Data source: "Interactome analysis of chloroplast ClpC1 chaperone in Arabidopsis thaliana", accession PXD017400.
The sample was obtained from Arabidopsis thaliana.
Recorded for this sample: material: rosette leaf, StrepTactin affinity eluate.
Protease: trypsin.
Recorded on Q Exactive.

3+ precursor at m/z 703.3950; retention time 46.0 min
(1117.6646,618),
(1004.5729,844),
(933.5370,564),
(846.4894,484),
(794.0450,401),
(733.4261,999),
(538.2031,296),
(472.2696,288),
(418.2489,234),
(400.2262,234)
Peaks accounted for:
733.4261	y7
846.4894	y8 +I
933.5370	y9 +S
1004.5729	y10 +A
1117.6646	y11 +L
Rank 1: TTLTAALTM[Oxidation]ALASIGSSVAK[Carbamidomethyl]K
Reliability: 35%
Alternative assignments: something unlisted [65%]
Measured neutral mass: 2107.163 Da